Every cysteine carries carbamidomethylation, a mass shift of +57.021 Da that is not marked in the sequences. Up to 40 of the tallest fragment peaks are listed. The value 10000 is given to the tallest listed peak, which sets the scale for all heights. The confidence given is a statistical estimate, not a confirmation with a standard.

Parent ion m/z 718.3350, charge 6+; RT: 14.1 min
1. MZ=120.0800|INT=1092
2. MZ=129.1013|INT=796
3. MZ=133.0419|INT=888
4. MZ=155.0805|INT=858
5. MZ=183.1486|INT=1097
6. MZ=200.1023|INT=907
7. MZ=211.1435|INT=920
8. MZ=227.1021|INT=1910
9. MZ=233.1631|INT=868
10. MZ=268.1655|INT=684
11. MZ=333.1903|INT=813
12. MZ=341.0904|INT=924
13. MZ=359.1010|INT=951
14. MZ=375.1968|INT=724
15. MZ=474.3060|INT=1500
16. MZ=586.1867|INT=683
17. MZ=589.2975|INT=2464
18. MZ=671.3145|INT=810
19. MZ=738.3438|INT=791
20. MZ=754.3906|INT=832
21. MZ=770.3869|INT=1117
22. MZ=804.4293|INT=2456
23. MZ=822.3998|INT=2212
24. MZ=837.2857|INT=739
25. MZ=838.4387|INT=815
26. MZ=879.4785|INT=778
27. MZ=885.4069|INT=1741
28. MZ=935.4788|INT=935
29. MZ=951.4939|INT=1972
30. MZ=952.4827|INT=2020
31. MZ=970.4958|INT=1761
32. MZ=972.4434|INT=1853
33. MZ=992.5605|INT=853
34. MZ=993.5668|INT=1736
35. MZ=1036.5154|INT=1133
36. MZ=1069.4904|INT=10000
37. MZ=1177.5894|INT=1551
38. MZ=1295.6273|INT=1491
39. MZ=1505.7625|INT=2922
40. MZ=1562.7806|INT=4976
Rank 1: ESCSCAAALAQATPDHFHMQSESLIGPLMQTISHQHWK
Reliability: 0.60
Peak labels: y2 = 333.1903; y6 = 822.3998; y7 = 935.4788; y8 = 1036.5154; y10 = 1295.6273; y12 = 1505.7625; y13 = 1562.7806; y14^2 = 838.4387; b8 = 837.2857; y1-H2O = 129.1013; b3-H2O = 359.1010; internal IGP = 268.1655; immonium F = 120.0800; immonium C(cam) = 133.0419

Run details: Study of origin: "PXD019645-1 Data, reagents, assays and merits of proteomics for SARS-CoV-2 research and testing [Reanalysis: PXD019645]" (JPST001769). The protease used was trypsin. Recorded on Orbitrap Fusion Lumos.